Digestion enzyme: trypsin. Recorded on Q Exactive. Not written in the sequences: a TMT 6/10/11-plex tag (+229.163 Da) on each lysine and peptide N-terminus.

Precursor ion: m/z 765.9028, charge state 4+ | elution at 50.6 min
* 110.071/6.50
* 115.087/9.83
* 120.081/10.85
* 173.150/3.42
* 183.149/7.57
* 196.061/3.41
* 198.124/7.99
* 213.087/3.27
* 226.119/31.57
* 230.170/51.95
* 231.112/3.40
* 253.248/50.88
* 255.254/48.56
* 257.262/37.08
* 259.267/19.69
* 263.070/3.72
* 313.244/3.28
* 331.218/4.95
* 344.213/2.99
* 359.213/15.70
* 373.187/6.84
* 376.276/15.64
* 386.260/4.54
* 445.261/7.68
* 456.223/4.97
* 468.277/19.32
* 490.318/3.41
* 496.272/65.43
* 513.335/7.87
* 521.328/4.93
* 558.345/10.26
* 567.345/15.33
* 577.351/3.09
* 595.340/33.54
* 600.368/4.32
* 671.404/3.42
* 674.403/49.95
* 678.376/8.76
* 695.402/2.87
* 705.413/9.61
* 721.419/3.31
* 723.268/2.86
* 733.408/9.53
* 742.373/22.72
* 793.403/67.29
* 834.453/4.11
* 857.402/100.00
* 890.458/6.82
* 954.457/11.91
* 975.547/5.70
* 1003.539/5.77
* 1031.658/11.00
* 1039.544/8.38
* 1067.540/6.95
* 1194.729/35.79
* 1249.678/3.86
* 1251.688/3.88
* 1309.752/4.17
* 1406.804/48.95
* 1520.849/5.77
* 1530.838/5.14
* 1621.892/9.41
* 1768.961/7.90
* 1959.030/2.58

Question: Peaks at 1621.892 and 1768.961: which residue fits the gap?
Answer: The residue matching the gap of 147.069 is phenylalanine (F), residue mass 147.068.

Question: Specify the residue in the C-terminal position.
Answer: That is lysine (K).

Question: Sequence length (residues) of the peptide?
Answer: The peptide is 20 residues long.

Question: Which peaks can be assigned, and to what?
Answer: 857.402 b5, 793.403 b5-CH4SO, 496.272 b2, 230.170 cleaved tag, 674.403 y4, 1406.804 y8, 1194.729 y6, 595.340 b3, 226.119 PQ internal, 742.373 b4, 468.277 a2, 359.213 b1, 376.276 y1, 567.345 a3, 954.457 b6, 1031.658 y5, 120.081 immonium F, 705.413 YKPS internal, 733.408 PDYK internal, 1621.892 y10, 678.376 b4-CH4SO, 1039.544 a7, 198.124 PQ-CO internal, 1768.961 y11, 1067.540 b7, 373.187 PQF internal, 890.458 b6-CH4SO, 110.071 immonium H, 1003.539 b7-CH4SO, 1520.849 y9, 331.218 a1, 521.328 YK internal, 1309.752 y7, 263.070 M[Oxidation]D internal, 490.318 y2, 213.087 DP internal, 577.351 y3

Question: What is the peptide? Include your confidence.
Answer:
1. EHVM[Oxidation]DPLPQFTNPDYKPSNK (fairly confident, 90%)

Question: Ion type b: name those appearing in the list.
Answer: b1, b2, b3, b4, b5, b6 and b7.

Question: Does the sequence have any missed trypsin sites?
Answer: None were missed.

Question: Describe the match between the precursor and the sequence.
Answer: The m/z calculates to 765.9071, so the error is -5.7 ppm.